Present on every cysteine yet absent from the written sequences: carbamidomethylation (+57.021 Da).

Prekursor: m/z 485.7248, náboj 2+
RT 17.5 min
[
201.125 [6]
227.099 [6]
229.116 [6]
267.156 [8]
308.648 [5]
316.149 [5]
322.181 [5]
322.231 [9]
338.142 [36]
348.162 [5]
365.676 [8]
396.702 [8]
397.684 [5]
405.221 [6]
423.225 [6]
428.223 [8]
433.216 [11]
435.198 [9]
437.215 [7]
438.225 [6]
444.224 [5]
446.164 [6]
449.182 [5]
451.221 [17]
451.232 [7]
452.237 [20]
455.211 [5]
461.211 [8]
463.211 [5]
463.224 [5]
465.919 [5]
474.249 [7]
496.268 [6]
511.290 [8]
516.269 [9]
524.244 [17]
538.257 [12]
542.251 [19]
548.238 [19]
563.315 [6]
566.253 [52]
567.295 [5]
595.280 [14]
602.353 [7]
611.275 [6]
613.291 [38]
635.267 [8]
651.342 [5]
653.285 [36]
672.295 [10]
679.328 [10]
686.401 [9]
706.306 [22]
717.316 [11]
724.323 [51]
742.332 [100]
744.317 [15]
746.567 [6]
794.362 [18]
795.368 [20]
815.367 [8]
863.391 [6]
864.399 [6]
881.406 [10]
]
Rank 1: DLEAHIDSA
ID confidence: very high, 99%
Modifications: none
Elemental formula: C40H63N11O17
Calculated mass: 969.4403 Da
Error: -5.4 ppm
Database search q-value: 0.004
Source protein: Myosin-9 (MYH9, P35579)
Taxon: Homo sapiens
Precursor neutral mass: 969.435 Da
Interpreted peaks: 742.332 -> y7 | 566.253 -> b5 | 724.323 -> y7-H2O | 613.291 -> y6 | 338.142 -> int(EAH) | 542.251 -> y5 | 548.238 -> b5-H2O | 794.362 -> b7 | 524.244 -> y5-H2O | 595.280 -> y6-H2O | 538.257 -> a5 | 679.328 -> b6 | 881.406 -> b8 | 437.215 -> int(AHID) | 864.399 -> b8-H2O 13C | 863.391 -> b8-H2O | 229.116 -> b2 | 201.125 -> a2 | 316.149 -> int(IDS) | 397.684 -> b7++ | 651.342 -> a6

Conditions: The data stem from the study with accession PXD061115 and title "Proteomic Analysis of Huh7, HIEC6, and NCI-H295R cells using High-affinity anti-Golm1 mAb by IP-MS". Source organism: Homo sapiens. Digestion enzyme: trypsin. Measurements were performed with Bruker Daltonics timsTOF series as the instrument.